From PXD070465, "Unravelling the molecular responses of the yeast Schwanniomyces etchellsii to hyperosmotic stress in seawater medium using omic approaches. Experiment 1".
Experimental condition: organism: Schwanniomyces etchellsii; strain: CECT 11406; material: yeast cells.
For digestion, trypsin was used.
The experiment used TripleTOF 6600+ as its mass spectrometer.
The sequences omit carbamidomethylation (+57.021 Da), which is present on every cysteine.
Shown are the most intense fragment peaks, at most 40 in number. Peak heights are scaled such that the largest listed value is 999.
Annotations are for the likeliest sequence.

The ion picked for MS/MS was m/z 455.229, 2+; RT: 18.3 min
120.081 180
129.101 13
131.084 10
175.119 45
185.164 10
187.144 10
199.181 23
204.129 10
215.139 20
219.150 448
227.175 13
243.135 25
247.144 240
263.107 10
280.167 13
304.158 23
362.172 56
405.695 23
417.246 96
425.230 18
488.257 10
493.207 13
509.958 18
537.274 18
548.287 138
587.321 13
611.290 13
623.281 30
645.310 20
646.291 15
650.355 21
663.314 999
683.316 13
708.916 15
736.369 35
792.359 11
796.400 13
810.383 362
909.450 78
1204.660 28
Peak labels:
y1	175.119
y2	304.158
y3	417.246
y4	548.287
y5	663.314
y6	810.383
y6++	405.695
b2	247.144
b3	362.172
b4	493.207
y5-NH3	646.291
a2	219.150
p	909.450
internal-IE-CO	215.139
internal-IE	243.135
Imm-F	120.081
Rank 1: VFDMIER (confidence 0.99)
Intensity explained: 88%; Bonds covered: 6 of 6; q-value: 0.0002; Precursor neutral mass: 908.443 Da